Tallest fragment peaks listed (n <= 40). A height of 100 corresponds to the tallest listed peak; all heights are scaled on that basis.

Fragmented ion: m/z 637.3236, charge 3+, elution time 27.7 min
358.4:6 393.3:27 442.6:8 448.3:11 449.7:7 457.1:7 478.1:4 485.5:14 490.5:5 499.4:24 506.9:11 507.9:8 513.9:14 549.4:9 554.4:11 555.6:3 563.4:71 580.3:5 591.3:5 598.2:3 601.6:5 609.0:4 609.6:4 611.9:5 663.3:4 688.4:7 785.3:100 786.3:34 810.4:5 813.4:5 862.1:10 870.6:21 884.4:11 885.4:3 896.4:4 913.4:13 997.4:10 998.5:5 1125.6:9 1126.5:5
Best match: AVGGDRQEAIQPGC[+57.0215]IGGPK [highly likely, 90%]
Modified residues: carbamidomethylation on C14; Precursor mass error: +0.7 ppm; Backbone bonds with an ion: 7 of 18; Protein's organism: Homo sapiens; Observed mass: 1908.949 Da; Order taken from the database: A1-V2, G3-E8, G13-I15, G16-K19
Ion assignments: 358.4 is y4, 393.3 is y8^2+, 442.6 is b9^2+, 457.1 is y9^2+, 499.4 is b10^2+, 513.9 is y10^2+, 549.4 is y11^2+, 554.4 is b11-H2O^2+, 563.4 is b11^2+, 611.9 is b12^2+, 688.4 is y7, 785.3 is y8, 786.3 is y8 isotope, 870.6 is y17^2+, 884.4 is b9, 885.4 is b9 isotope, 896.4 is y9-NH3, 913.4 is y9, 997.4 is b10, 998.5 is b10 isotope, 1125.6 is b11, 1126.5 is b11 isotope

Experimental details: The specimen is from Homo sapiens. Recorded for this sample: strain: endometrial stromal cells from menstrual blood; material: conditioned medium (secretome); treatment: sublethal H2O2 oxidative stress (senescent); time: 7 days after oxidative stress; medium: serum-free DMEM/F12, 16 h conditioning. Protein digestion was performed with trypsin. Data acquired on LTQ Orbitrap Velos. The fragment scans are low resolution (about ±0.5 m/z).